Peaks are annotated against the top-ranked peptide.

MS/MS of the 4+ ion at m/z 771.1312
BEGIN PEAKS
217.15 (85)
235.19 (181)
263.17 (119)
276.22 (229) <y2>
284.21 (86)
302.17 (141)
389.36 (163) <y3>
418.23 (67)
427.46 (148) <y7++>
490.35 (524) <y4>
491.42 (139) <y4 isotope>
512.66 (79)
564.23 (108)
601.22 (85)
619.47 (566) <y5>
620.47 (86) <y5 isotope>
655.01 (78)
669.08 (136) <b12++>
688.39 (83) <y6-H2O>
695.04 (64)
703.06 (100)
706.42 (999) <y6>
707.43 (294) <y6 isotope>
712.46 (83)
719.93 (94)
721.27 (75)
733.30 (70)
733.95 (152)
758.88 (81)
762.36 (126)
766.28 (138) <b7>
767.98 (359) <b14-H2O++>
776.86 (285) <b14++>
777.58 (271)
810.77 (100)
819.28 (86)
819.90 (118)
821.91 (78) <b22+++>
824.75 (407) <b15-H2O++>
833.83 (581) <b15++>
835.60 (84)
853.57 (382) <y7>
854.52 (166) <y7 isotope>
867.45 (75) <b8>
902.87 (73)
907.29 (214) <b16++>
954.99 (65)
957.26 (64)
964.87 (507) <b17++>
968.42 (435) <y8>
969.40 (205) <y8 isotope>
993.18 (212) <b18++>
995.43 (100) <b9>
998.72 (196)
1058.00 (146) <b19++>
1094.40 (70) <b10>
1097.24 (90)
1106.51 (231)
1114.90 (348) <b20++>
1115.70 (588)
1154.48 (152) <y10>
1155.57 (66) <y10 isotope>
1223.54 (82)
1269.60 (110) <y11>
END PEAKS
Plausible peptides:
1. ALSTQHQTKVEIESLFDGEDFSETLTR 0.99
Modifications: none; Monoisotopic mass: 3080.4938 Da; Share of listed intensity explained: 68%; Bonds covered: 17 of 26; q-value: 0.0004; Taxon: Caenorhabditis elegans

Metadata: Species of origin: Caenorhabditis elegans. Sample details: strain: N2; genotype: wild type; material: whole worms; time: young adult; extract: amyloid enrichment (water-recovered, NaCl-precipitated insoluble fraction). Digested with trypsin. The fragmentation method was HCD, and the measurements were made on Orbitrap Fusion Lumos. Fragments were measured at unit resolution, so match them within 0.5 m/z.